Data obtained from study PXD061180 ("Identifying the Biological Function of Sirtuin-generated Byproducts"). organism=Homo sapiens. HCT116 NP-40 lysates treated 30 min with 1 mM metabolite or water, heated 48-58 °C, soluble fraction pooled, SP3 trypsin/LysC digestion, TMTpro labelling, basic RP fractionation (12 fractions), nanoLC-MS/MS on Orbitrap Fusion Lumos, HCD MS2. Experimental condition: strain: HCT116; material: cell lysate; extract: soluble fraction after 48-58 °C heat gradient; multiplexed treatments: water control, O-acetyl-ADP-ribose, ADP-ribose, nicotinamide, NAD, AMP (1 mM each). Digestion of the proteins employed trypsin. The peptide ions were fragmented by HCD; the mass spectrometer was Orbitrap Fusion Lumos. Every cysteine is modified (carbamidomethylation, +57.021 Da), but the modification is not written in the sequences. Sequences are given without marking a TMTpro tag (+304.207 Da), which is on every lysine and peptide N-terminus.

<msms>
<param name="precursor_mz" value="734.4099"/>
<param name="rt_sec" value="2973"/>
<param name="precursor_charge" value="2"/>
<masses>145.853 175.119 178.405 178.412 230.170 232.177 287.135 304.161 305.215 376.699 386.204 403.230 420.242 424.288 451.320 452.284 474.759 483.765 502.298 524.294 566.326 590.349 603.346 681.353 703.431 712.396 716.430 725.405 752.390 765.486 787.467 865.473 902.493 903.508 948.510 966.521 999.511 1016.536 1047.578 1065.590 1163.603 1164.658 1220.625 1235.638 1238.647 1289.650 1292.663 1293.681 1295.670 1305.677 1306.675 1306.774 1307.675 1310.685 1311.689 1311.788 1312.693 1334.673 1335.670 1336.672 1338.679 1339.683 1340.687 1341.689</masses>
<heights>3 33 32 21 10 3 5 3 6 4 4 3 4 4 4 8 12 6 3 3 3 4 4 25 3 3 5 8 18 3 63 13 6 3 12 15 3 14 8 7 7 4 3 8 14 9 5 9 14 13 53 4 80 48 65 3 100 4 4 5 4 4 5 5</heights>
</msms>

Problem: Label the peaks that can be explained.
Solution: y(1) +R (175.119), y(2) +E (304.161), y(3) +V (403.230), y(4) +V (502.298), y(5) +T (603.346), y(6) +L (716.430), y(7) +A (787.467), y(8) +D (902.493), y(9) +N (1016.536), b(1) +F (452.284), b(2) +N (566.326), b(3) +D (681.353), b(4) +A (752.390), b(5) +L (865.473), b(6) +T (966.521), b(7) +V (1065.590), b(8) +V (1164.658), y(2)-17 (287.135), y(3)-17 (386.204), y(9)-17 (999.511), b(6)-18 (948.510), b(7)-18 (1047.578), a(1) (424.288), precursor-18^2+ (725.405), tag ion (305.215)

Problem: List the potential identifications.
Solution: FNDALTVVER
Match confidence: almost certain
Close rivals: none